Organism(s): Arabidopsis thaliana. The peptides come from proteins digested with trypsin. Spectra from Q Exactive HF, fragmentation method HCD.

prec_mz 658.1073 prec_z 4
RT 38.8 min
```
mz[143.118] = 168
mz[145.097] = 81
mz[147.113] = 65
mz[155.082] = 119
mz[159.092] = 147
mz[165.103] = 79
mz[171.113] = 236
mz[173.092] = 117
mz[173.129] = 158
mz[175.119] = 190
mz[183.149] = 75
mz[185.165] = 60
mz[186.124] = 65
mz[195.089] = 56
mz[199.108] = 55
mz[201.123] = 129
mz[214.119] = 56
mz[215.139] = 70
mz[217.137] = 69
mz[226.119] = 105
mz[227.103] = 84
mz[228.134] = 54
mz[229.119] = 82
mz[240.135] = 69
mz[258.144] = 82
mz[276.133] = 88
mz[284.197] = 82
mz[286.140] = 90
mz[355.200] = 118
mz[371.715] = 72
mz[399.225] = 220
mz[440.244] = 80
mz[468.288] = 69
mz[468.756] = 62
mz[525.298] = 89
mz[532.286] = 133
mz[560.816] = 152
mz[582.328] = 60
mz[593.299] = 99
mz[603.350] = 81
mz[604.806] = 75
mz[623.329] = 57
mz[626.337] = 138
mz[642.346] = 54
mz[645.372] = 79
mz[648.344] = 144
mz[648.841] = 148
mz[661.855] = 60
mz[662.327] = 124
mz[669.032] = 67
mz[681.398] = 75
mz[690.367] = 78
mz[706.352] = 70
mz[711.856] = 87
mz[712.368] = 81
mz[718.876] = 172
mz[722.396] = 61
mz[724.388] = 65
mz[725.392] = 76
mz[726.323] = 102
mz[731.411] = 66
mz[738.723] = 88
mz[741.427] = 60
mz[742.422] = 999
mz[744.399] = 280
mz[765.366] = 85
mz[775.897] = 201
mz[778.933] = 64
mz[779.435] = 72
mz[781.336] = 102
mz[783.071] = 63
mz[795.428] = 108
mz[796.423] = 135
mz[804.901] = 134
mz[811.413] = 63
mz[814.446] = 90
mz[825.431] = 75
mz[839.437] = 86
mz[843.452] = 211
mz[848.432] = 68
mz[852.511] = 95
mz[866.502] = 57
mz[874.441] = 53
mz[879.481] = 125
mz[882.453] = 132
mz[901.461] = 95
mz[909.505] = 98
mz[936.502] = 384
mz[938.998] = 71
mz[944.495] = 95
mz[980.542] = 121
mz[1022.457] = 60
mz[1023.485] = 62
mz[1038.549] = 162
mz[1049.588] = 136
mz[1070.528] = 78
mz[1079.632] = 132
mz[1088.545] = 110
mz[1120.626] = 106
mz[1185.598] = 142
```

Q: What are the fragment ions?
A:
143.118 → a2
145.097 → int. AT-CO
155.082 → int. AT-H2O
171.113 → b2
173.092 → int. AT
175.119 → y1
186.124 → int. NV-CO
195.089 → int. GH
199.108 → int. PE-CO
201.123 → int. LD-CO
214.119 → int. NV
227.103 → int. PE
228.134 → int. IN
229.119 → int. LD
240.135 → int. EK-H2O
258.144 → int. EK
284.197 → b3
286.140 → int. GLD
355.200 → int. PEK
371.715 → y8(2+)
399.225 → b4
440.244 → y9(2+)
468.756 → y10(2+)
525.298 → y11(2+)
532.286 → y6
560.816 → y12(2+)
582.328 → int. PEKIN
626.337 → y13(2+)
645.372 → y7
661.855 → y14(2+)
669.032 → y21(3+)
681.398 → int. PEKINV
690.367 → y15(2+)
718.876 → y16(2+)
725.392 → y8-NH3
742.422 → y8
744.399 → y23(3+)
775.897 → y17(2+)
825.431 → y18(2+)
839.437 → y26(3+)
866.502 → b8
879.481 → y9
882.453 → y19(2+)
936.502 → y10
938.998 → y20(2+)
944.495 → b19(2+)
980.542 → b9
1049.588 → y11
1120.626 → y12

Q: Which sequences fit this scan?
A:
- LGLDPEKINVNGGAMAIGHPLGATGAR (prob. 0.99)

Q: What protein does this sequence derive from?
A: 3-ketoacyl-CoA thiolase 2, peroxisomal (PED1, Q56WD9), residues 375 to 401.

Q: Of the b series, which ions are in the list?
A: b2, b3, b4, b8, b9 and b19.